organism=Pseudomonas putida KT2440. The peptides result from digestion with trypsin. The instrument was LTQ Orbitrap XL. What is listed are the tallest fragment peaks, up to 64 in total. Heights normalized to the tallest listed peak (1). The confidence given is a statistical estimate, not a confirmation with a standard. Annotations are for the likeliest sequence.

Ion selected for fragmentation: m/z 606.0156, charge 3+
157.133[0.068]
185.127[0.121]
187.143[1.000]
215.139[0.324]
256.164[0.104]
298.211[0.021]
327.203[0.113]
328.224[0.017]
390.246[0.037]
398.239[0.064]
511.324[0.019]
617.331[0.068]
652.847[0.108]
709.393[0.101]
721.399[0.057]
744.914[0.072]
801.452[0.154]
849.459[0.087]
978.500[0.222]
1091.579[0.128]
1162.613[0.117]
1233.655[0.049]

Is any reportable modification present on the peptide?
Modifications to report: none.

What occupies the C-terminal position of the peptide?
It is arginine (R).

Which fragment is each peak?
a2 at 187.143 | b2 at 215.139 | y8 at 978.500 | y15++ at 801.452 | y9 at 1091.579 | int LA at 185.127 | y10 at 1162.613 | int ALAA at 327.203 | y12++ at 652.847 | int ALA at 256.164 | y13++ at 709.393 | y7 at 849.459 | y14++ at 744.914 | y11++ at 617.331 | int LA-CO at 157.133 | y6 at 721.399 | y11 at 1233.655 | y3 at 390.246 | int ILA at 298.211 | b3 at 328.224

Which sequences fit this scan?
TILALAAAIEQTMVSKR
Posterior probability: 0.99
Also possible: none found

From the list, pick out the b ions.
b2 and b3.